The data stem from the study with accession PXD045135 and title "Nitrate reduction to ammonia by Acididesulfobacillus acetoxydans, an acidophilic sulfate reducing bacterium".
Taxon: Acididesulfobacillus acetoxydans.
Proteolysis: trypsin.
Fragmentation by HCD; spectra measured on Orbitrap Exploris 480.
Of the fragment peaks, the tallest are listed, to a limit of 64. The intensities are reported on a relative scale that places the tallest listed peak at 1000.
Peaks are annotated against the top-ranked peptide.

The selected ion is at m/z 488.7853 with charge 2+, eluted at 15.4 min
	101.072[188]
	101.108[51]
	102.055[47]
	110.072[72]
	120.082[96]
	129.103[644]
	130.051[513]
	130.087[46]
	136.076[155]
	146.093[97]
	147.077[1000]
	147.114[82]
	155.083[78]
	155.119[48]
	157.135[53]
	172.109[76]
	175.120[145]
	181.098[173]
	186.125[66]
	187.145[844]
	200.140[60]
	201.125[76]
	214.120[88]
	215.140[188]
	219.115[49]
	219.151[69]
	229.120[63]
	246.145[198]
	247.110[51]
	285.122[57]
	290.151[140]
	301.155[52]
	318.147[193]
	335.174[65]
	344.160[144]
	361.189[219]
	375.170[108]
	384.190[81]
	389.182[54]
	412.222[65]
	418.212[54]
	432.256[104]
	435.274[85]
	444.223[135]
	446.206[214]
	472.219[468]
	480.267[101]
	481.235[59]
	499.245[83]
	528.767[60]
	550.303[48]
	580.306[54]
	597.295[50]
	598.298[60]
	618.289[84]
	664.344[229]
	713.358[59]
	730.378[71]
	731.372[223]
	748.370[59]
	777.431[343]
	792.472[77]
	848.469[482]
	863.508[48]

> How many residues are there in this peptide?
It contains 8 residues.

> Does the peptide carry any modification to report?
No modifications to list.

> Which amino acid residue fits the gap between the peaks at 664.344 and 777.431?
That is a gap of 113.087, so it matches leucine or isoleucine (L/I) (residue mass 113.084).

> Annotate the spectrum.
848.47 (y7), 777.43 (y6), 664.34 (y5), 175.12 (y1), 480.27 (parent-17^2), 120.08 (F immonium), 435.27 (y3), 200.14 (b2), 101.11 (a1), 550.30 (y4)

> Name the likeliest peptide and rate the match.
KAINDFIR
Confidence in the match: 99%
Runners-up: n/a

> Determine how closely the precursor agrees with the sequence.
Error +6.0 ppm vs. calculated m/z 488.7824.